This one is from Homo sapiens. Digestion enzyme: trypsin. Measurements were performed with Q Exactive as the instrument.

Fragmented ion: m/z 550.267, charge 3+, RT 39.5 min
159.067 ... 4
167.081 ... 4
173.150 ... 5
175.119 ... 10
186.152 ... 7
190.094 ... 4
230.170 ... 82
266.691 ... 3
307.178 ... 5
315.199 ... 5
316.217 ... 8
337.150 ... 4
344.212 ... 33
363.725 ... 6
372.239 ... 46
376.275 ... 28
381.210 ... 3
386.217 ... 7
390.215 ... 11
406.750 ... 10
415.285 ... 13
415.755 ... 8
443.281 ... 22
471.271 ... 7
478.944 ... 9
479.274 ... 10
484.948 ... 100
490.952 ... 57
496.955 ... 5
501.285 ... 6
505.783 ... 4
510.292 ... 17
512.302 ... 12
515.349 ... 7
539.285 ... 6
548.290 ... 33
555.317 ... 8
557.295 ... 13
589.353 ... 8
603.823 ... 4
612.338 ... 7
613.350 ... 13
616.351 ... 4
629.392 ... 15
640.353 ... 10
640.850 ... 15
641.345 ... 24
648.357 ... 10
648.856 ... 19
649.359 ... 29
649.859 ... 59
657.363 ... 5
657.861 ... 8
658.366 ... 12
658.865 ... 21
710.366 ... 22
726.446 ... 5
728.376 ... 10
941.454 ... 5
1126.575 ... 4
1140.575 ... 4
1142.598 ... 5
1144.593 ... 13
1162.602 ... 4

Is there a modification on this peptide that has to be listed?
Yes. On the peptide: a TMT 6/10/11-plex tag on the N-terminus, phosphorylation on S3, phosphorylation on S5 and a TMT 6/10/11-plex tag on K9.

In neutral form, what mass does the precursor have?
(m/z − 1.00728) × 3 = 1647.779 Da.

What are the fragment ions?
230.170 intact tag, 372.239 y4++, 344.212 b1, 376.275 y1, 641.345 b4-H3PO4, 443.281 b2, 629.392 y3-NH3, 415.285 a2, 512.302 b3-H3PO4, 406.750 y5-H3PO4++, 316.217 a1, 515.349 y2-NH3, 471.271 y6-H3PO4++, 363.725 y4-NH3++, 726.446 y4-NH3, 315.199 y3-NH3++, 266.691 y2++

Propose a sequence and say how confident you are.
(tmt)-NVS(ph)ES(ph)PNRK(tmt) (prob. 0.99)

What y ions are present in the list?
y1, y2 and y4.